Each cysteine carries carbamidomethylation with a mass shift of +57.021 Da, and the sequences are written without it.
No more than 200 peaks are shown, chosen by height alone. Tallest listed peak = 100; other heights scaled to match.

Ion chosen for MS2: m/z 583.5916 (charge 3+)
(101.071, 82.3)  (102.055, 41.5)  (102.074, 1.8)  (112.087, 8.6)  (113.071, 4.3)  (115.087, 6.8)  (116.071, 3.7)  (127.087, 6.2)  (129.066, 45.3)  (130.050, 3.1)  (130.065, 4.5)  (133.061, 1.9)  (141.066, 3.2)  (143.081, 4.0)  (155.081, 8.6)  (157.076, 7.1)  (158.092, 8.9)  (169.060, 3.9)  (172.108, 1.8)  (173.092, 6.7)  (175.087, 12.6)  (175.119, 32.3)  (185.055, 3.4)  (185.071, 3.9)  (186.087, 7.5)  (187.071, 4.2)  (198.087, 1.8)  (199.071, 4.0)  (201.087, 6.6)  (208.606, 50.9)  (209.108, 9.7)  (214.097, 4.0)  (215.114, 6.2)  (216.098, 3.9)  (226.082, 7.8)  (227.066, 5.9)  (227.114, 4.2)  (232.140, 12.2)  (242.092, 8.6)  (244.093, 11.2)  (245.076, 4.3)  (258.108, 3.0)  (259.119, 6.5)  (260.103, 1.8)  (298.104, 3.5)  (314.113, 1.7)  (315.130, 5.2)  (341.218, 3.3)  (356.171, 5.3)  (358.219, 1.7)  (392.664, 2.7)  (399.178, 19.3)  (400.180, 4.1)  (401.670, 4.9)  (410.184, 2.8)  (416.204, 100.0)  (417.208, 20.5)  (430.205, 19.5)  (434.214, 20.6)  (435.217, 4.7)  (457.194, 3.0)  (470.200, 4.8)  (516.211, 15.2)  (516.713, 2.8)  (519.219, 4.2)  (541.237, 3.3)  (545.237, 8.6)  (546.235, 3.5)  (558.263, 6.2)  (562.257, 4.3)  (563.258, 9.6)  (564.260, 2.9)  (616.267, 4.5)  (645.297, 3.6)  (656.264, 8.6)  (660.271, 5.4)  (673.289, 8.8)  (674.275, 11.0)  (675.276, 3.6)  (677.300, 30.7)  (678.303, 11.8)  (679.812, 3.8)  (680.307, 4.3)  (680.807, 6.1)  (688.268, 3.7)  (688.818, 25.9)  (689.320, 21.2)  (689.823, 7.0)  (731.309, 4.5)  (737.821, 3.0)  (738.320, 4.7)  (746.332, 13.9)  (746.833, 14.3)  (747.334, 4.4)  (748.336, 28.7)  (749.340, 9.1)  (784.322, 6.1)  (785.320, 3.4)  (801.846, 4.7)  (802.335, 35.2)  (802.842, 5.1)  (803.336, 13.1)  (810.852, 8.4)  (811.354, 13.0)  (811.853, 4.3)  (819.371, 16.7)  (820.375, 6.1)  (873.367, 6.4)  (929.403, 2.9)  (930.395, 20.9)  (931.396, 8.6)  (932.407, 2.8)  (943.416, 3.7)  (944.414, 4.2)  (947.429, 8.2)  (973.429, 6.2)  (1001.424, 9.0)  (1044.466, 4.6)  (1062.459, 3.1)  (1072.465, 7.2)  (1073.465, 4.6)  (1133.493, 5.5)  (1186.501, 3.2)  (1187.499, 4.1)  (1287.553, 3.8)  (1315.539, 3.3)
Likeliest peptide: GAEDSRADQAANEW(+15.99)GR - strong, 90%
Modified residues: oxidation on W14
Elemental formula: C69H105N25O29
Precursor error: +1.1 ppm
Matched intensity: 74%
Bonds covered: 14 of 15
Order taken from the database: G1-A2
Peak identities: 101.07 a2, 102.06 imm E, 102.07 a2+i, 112.09 imm R-NH3, 115.09 internal AA-CO, 129.07 b2, 143.08 internal AA, 158.09 y1-NH3, 173.09 internal AE-CO, 175.12 y1, 186.09 internal AN, 187.07 internal AD, 201.09 internal AE, 215.11 y2-NH3, 216.10 internal DQ-CO, 227.07 internal ED-H2O, 232.14 y2, 244.09 internal DQ, 245.08 internal ED, 258.11 b3, 260.10 internal W(+15.99)G, 315.13 internal ADQ, 392.66 b8-H2O²⁺, 401.67 b8²⁺, 416.20 y3-H2O, 417.21 y3-H2O+i, 430.21 internal DSRA, 434.21 y3, 435.22 y3+i, 563.26 y4, 564.26 y4+i, 616.27 b6, 645.30 y11²⁺, 660.27 y5-NH3, 677.30 y5, 678.30 y5+i, 679.81 y12-H2O²⁺, 680.31 y12-NH3²⁺, 680.81 y12-NH3²⁺+i, 688.82 y12²⁺, 689.32 y12²⁺+i, 689.82 y12²⁺+2i, 731.31 y6-NH3, 737.82 y13-NH3²⁺, 738.32 y13-NH3²⁺+i, 746.33 y13²⁺, 746.83 y13²⁺+i, 747.33 y13²⁺+2i, 748.34 y6, 749.34 y6+i, 784.32 b8-H2O, 785.32 b8-H2O+i, 801.85 y14-H2O²⁺, 802.34 b8, 803.34 b8+i, 810.85 y14²⁺, 811.35 y14²⁺+i, 811.85 y14²⁺+2i, 819.37 y7, 820.38 y7+i, 930.40 b9, 931.40 b9+i, 932.41 b9+2i, 947.43 y8, 973.43 a10, 1001.42 b10, 1044.47 a11, 1062.46 y9, 1072.47 b11, 1073.47 b11+i, 1133.49 y10, 1186.50 b12, 1187.50 b12+i, 1287.55 a13, 1315.54 b13

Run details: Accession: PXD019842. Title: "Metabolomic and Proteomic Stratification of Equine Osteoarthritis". Organism of origin: Equus caballus. Recorded for this sample: material: synovial fluid; extract: ProteoMiner depleted. The enzyme used for digestion was trypsin. Mass spectrometer: Q Exactive.